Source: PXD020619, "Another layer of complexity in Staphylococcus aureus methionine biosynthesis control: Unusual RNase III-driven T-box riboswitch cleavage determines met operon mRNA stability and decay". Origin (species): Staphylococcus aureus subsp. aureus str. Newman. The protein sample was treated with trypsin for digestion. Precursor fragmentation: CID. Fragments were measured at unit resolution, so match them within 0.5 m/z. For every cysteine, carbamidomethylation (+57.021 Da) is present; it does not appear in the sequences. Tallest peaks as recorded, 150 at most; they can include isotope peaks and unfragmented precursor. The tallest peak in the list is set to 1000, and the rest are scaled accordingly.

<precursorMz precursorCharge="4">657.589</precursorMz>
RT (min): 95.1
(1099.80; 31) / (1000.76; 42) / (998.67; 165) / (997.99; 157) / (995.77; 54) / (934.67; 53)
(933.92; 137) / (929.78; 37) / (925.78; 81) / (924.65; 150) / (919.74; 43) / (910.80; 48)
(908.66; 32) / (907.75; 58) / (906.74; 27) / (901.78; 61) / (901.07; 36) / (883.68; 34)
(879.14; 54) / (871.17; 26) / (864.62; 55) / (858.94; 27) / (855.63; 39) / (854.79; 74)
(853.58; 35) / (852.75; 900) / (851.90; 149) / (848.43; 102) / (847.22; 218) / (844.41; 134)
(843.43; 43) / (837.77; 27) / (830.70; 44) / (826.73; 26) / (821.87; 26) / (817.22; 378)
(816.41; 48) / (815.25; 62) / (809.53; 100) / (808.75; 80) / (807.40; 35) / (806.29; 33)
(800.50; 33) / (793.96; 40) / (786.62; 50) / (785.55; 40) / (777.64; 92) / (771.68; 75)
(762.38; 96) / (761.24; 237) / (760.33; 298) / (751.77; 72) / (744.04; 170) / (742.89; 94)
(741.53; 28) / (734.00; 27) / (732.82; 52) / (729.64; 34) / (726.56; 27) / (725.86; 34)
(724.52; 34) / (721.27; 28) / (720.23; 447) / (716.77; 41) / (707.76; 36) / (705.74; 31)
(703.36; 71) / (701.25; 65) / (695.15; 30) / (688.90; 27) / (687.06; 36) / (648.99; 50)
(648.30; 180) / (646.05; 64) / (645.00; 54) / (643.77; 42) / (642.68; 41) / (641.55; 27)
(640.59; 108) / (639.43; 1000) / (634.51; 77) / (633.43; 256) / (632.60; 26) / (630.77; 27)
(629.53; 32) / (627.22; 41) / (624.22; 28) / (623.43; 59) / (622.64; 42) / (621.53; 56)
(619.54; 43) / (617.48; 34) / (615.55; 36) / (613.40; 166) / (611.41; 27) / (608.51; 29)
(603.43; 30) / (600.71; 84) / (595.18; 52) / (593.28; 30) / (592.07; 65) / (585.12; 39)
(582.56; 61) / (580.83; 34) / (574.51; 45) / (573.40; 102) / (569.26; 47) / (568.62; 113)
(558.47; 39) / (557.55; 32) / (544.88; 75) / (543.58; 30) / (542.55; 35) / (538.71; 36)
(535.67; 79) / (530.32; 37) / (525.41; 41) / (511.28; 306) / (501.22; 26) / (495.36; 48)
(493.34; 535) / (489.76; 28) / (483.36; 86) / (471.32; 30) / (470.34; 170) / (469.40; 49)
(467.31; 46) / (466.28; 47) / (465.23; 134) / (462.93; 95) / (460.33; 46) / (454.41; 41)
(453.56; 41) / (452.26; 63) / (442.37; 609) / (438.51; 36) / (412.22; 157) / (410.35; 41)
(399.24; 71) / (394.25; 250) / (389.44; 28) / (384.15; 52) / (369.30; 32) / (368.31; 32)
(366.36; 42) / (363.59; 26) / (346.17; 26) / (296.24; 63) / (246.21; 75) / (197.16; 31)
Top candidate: AR[Label:13C(6)15N(4)]EELSSDK[Label:13C(6)15N(2)]LEENIAYQYATIR[Label:13C(6)15N(4)] (99%)
Molecular formula: C94[13C]18H179N21[15N]10O40
Monoisotopic mass: 2626.3233 Da
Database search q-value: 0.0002
Source protein: Glucose-6-phosphate isomerase (pgi, A6QFH3)
Position in protein: 231-252
Measured neutral mass: 2626.327 Da
Order taken from the database: A1-N13, I21-R22
Labelled peaks: y3 = 399.24, y4 = 470.34, y5 = 633.43, y7 = 924.65, y7^2 = 462.93, b13^2 = 760.33, b14^2 = 817.22, b15^2 = 852.75, b16^2 = 933.92, b17^2 = 997.99, b18^3 = 720.23, b19^3 = 744.04, b20^3 = 777.64, y4 iso1 = 471.32, y5 iso1 = 634.51, y7 iso1 = 925.78